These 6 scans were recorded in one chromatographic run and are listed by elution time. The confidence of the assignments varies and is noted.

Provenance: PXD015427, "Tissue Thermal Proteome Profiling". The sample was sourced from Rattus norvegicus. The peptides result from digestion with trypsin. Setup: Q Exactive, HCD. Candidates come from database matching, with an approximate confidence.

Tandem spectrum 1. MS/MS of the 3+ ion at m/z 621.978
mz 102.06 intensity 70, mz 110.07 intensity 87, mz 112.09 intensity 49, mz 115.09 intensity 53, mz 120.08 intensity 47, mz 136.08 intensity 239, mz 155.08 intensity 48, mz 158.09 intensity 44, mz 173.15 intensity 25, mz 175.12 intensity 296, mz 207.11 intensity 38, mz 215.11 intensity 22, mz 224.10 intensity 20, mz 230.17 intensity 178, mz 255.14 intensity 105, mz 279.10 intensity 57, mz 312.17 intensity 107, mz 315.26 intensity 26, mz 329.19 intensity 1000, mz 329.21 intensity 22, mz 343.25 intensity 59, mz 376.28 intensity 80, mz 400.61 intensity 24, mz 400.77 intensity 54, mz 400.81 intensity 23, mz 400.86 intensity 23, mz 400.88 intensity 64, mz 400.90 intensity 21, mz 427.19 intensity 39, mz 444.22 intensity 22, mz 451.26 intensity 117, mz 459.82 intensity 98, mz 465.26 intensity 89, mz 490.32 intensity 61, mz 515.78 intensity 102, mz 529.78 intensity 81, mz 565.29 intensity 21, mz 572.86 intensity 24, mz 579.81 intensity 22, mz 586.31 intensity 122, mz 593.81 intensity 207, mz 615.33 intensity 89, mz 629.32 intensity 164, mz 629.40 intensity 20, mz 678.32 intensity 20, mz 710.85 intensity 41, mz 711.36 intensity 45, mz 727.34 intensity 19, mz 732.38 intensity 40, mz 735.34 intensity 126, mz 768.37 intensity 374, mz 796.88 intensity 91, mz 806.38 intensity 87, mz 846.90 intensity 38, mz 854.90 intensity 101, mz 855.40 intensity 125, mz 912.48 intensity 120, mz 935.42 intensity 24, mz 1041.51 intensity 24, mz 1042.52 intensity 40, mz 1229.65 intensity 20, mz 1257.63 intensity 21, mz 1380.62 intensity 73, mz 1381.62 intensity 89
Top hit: (+229.16)-IFRD(-18.01)GEEAGAYDGPR, 0.45; alternatively (+229.16)-IFRDGE(-18.01)EAGAYDGPR, 0.45
These differ only in where the modification sits.
Organism: Rattus norvegicus; Measured neutral mass: 1862.912 Da
Peaks accounted for, assuming the first:
- immonium E, 102.06
- immonium R-NH3, 112.09
- immonium F, 120.08
- immonium Y, 136.08
- int. GP, 155.08
- y1-NH3, 158.09
- y1, 175.12
- cleaved tag, 230.17
- y2-NH3, 255.14
- int. YD, 279.10
- y3-NH3, 312.17
- a1, 315.26
- y3, 329.19
- b1, 343.25
- y4-NH3, 427.19
- y4, 444.22
- b6 2+, 465.26
- b2, 490.32
- b7 2+, 529.78
- b8 2+, 565.29
- b9 2+, 593.81
- b10 2+, 629.32
- b3-NH3, 629.40
- y6, 678.32
- b11 2+, 710.85
- b11 2+ isotope, 711.36
- y7, 735.34
- b12 2+, 768.37
- b13 2+, 796.88
- y8, 806.38
- b6-NH3, 912.48
- y9, 935.42
- b7-NH3, 1041.51
- a10, 1229.65
- b10, 1257.63

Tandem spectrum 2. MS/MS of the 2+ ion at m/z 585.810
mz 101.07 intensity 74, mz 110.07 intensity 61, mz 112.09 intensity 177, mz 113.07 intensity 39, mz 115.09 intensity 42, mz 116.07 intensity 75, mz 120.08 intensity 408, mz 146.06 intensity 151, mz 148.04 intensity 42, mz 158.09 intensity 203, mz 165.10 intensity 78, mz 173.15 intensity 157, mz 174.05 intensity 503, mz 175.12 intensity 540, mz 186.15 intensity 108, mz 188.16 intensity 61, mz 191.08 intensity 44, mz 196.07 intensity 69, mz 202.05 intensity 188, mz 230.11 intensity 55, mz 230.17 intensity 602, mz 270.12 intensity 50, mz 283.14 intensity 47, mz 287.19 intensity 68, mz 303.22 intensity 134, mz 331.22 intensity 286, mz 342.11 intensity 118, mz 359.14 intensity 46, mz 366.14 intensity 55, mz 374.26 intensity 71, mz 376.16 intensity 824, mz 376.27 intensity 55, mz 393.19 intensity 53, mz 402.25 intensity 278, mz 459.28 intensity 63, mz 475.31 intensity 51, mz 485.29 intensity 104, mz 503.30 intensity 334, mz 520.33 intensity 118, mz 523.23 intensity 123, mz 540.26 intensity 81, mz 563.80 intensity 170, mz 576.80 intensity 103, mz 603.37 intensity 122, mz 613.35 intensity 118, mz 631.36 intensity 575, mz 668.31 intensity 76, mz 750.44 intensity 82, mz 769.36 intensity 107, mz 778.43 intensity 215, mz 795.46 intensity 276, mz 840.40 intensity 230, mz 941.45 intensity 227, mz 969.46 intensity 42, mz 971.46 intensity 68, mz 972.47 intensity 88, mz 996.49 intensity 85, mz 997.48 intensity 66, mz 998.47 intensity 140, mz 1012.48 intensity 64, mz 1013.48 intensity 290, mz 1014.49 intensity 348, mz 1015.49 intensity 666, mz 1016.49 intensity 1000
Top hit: (+229.16)-TATQFW(+31.99)R, 0.90
Intensity explained: 52%; Cleavages seen: 6 of 6; Organism: Rattus norvegicus; Measured neutral mass: 1169.605 Da
Peaks accounted for:
- immonium Q, 101.07
- immonium R-NH3, 112.09
- immonium F, 120.08
- y1-NH3, 158.09
- y1, 175.12
- int. TQ, 230.11
- cleaved tag, 230.17
- a1, 303.22
- b1, 331.22
- int. FW(+31.99), 366.14
- a2, 374.26
- y2-NH3, 376.16
- y2, 393.19
- b2, 402.25
- a3, 475.31
- b3-H2O, 485.29
- b3, 503.30
- y3-NH3, 523.23
- y3, 540.26
- p-H2O 2+, 576.80
- a4, 603.37
- b4-H2O, 613.35
- b4, 631.36
- y4, 668.31
- a5, 750.44
- y5, 769.36
- b5, 778.43
- y6, 840.40
- b6, 996.49

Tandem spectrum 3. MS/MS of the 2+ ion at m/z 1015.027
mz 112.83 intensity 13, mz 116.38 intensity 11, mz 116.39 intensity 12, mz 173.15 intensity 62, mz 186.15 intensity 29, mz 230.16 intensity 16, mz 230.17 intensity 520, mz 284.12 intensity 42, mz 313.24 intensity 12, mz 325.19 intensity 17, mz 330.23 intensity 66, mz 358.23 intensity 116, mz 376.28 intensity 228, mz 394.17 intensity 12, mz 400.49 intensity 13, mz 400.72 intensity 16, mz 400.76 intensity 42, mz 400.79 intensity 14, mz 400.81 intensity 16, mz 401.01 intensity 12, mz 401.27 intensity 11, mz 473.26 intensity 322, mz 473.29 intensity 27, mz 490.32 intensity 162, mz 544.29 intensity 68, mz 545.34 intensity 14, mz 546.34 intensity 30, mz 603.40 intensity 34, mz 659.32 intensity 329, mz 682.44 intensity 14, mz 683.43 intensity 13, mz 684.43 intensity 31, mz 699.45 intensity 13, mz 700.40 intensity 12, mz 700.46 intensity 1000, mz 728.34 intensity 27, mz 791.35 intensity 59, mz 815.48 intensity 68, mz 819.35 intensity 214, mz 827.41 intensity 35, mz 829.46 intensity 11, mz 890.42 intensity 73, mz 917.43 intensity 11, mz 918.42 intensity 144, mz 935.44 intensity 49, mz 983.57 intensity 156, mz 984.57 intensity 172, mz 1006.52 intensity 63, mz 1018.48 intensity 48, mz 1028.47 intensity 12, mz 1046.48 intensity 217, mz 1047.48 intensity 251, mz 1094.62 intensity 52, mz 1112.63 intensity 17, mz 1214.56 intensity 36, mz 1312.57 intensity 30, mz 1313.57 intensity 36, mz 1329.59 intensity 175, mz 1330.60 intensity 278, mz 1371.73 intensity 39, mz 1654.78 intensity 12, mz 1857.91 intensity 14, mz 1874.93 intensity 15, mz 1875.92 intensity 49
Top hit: (+229.16)-QDAN(+0.98)C(+57.02)VQPADPLNK(+229.16), 0.99
Intensity explained: 88%; Cleavages seen: 12 of 13; Measured neutral mass: 2028.039 Da
Peaks accounted for:
- cleaved tag, 230.17
- int. PAD, 284.12
- int. VQP, 325.19
- a1, 330.23
- b1, 358.23
- y1, 376.28
- b2, 473.26
- y2-NH3, 473.29
- y2, 490.32
- b3, 544.29
- y3, 603.40
- b4, 659.32
- y4-H2O, 682.44
- y4-NH3, 683.43
- y4, 700.46
- a5, 791.35
- y5, 815.48
- b5, 819.35
- y13-H2O 2+, 827.41
- a6, 890.42
- b6, 918.42
- y7, 983.57
- y7 isotope, 984.57
- p-NH3 2+, 1006.52
- a7, 1018.48
- b7-H2O, 1028.47
- b7, 1046.48
- b7 isotope, 1047.48
- b9, 1214.56
- b10-NH3, 1312.57
- b10-NH3 isotope, 1313.57
- b10, 1329.59
- b10 isotope, 1330.60

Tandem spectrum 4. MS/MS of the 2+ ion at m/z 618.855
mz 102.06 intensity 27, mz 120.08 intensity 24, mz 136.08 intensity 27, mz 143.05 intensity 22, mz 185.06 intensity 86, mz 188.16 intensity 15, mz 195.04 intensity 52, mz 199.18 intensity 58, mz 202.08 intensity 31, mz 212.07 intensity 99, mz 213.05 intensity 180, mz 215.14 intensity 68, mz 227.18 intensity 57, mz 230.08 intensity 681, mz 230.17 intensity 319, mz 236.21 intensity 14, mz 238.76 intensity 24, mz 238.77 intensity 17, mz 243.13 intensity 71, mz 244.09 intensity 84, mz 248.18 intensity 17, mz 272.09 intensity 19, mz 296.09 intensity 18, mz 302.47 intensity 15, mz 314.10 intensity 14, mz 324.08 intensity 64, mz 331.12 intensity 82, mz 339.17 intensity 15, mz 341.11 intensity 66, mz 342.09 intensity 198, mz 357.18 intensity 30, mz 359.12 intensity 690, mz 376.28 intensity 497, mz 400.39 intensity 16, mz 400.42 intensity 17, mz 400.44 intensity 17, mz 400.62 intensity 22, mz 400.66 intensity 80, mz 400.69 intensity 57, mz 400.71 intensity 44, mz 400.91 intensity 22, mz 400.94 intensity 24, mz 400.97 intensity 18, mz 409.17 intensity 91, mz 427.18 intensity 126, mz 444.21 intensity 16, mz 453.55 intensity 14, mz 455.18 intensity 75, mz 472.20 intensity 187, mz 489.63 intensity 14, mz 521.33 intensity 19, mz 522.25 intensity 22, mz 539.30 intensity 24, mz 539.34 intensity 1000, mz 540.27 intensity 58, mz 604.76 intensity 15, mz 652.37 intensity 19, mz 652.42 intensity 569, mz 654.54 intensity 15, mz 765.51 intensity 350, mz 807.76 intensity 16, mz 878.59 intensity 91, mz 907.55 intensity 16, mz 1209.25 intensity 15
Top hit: DNELLIYK(+229.16), 0.99
Intensity explained: 83%; Cleavages seen: 6 of 7; Measured neutral mass: 1235.695 Da
Peaks accounted for:
- immonium E, 102.06
- immonium Y, 136.08
- int. LL-CO, 199.18
- a2, 202.08
- b2-H2O, 212.07
- b2-NH3, 213.05
- int. EL-CO, 215.14
- int. LL, 227.18
- b2, 230.08
- cleaved tag, 230.17
- int. EL, 243.13
- int. NE, 244.09
- a3, 331.12
- int. NEL-H2O, 339.17
- b3-H2O, 341.11
- b3-NH3, 342.09
- int. NEL, 357.18
- b3, 359.12
- y1, 376.28
- a4, 444.21
- b4-NH3, 455.18
- b4, 472.20
- y2-H2O, 521.33
- y2, 539.34
- y3, 652.42
- y4, 765.51
- y5, 878.59

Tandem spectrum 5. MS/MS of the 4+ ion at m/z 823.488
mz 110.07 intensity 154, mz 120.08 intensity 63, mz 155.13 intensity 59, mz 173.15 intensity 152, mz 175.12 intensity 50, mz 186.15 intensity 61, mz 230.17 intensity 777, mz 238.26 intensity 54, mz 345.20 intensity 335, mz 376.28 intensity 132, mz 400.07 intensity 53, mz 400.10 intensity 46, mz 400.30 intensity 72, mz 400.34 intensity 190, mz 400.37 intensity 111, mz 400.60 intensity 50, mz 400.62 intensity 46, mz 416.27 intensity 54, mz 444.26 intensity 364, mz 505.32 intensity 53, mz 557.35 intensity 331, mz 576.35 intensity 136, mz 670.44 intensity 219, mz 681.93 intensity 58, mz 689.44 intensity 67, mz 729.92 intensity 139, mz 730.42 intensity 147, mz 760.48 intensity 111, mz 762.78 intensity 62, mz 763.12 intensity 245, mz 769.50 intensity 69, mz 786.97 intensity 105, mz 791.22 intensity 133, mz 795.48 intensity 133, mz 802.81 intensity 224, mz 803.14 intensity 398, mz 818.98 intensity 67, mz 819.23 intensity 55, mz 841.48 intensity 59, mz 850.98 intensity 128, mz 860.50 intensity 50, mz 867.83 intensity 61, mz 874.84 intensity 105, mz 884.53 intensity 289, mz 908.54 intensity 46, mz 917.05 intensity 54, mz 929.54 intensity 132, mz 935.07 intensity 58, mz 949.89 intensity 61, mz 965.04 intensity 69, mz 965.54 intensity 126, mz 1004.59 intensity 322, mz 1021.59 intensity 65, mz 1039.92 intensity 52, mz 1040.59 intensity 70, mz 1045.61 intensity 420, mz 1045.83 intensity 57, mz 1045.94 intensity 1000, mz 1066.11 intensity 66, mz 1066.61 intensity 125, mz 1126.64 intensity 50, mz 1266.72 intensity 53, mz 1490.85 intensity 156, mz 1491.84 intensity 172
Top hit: (+229.16)-DVIIVDC(+57.02)GK(+229.16)IEVEK(+229.16)PFAIAK(+229.16)E picked at isotope +1, 0.99
Intensity explained: 55%; Cleavages seen: 14 of 20; Organism: Rattus norvegicus; Measured neutral mass: 3289.923 Da (M+1 peak)
Peaks accounted for:
- immonium F, 120.08
- cleaved tag, 230.17
- b1, 345.20
- a2, 416.27
- b2, 444.26
- y2, 505.32
- b3, 557.35
- y3, 576.35
- b4, 670.44
- y4, 689.44
- b9 2+, 729.92
- b9 2+ isotope, 730.42
- y5, 760.48
- b14 3+, 762.78
- b14 3+ isotope, 763.12
- b5, 769.50
- y10-NH3 2+, 786.97
- y10 2+, 795.48
- y15 3+, 802.81
- y15 3+ isotope, 803.14
- p-NH3 4+, 818.98
- p-NH3 4+ isotope, 819.23
- b11 2+, 850.98
- b17 3+, 867.83
- b6, 884.53
- b13 2+, 965.04
- b13 2+ isotope, 965.54
- y7, 1004.59

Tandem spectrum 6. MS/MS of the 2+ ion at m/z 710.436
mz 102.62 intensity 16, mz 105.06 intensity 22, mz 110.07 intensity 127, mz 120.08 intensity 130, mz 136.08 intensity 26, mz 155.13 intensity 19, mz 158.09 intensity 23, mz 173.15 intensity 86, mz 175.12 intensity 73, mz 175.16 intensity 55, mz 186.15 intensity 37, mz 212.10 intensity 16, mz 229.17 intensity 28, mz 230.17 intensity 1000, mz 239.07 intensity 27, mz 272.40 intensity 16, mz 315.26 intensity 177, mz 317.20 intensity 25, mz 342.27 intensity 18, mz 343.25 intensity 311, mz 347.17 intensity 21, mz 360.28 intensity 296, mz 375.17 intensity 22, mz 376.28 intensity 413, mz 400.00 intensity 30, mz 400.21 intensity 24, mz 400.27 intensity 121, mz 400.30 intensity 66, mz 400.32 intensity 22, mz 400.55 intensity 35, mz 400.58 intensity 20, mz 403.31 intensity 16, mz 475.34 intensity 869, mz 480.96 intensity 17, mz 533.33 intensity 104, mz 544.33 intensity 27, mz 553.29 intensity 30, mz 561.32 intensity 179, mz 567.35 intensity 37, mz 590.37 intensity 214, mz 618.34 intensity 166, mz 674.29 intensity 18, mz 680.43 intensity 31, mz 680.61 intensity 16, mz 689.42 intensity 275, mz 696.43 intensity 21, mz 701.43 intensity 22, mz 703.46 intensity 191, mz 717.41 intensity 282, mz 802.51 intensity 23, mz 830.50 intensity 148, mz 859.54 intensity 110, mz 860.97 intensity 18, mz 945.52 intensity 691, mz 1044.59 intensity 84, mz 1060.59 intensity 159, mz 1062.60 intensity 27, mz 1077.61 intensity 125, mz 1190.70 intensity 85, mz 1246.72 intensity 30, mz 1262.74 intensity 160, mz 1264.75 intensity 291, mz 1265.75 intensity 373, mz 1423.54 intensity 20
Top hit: (+229.16)-LW(+31.99)GVIDVK(+229.16), 0.90
Intensity explained: 68%; Cleavages seen: 7 of 7; Organism: Rattus norvegicus; Measured neutral mass: 1418.857 Da
Peaks accounted for:
- cleaved tag, 230.17
- a1, 315.26
- b1, 343.25
- int. W(+31.99)GV, 375.17
- y1, 376.28
- y2, 475.34
- a2, 533.33
- b2, 561.32
- y3, 590.37
- b3, 618.34
- a4, 689.42
- p-H2O 2+, 701.43
- y4, 703.46
- b4, 717.41
- b5, 830.50
- y6, 859.54
- b6, 945.52
- b7, 1044.59
- y7-NH3, 1060.59
- y7, 1077.61